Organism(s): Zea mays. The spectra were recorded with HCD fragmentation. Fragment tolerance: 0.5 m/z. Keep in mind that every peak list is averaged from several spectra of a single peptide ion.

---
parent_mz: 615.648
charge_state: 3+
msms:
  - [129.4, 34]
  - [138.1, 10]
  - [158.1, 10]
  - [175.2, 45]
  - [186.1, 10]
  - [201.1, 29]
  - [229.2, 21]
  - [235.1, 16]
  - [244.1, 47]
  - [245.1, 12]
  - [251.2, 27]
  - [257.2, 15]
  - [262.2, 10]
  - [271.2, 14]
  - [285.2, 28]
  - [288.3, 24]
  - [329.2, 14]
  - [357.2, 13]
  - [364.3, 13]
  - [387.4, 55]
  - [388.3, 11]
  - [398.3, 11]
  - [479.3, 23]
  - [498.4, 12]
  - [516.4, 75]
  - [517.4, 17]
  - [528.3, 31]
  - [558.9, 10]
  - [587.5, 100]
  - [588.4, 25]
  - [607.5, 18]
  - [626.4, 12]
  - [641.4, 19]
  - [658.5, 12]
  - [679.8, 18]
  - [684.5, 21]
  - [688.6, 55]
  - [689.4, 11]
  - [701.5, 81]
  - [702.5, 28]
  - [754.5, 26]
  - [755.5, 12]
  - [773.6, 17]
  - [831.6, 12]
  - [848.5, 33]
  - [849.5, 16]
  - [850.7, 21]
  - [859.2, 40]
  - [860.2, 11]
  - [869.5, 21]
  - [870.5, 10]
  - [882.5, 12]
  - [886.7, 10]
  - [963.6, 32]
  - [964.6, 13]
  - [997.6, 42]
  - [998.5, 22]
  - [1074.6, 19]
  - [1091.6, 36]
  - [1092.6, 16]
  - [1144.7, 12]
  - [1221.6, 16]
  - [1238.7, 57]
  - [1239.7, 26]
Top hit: GADLIHFQDFNAEVLR
Est. probability: 0.99
Alternatives: n/a
Mods: none
Calculated mass: 1843.9217 Da
Cleavages seen: 14 of 15
Order not shown by the fragments: G1-A2
What each peak is: 158.1: y1-NH3 | 175.2: y1 | 244.1: b3 | 271.2: y2-NH3 | 288.3: y2 | 329.2: a4 | 357.2: b4 | 387.4: y3 | 388.3: y3 13C | 498.4: y4-H2O | 516.4: y4 | 517.4: y4 13C | 587.5: y5 | 588.4: y5 13C | 607.5: b6 | 684.5: y6-NH3 | 688.6: y11 2+ | 701.5: y6 | 702.5: y6 13C | 754.5: b7 | 755.5: b7 13C | 831.6: y7-NH3 | 848.5: y7 | 849.5: y7 13C | 859.2: y14 2+ | 882.5: b8 | 963.6: y8 | 964.6: y8 13C | 997.6: b9 | 998.5: b9 13C | 1074.6: y9-NH3 | 1091.6: y9 | 1092.6: y9 13C | 1144.7: b10 | 1221.6: y10-NH3 | 1238.7: y10 | 1239.7: y10 13C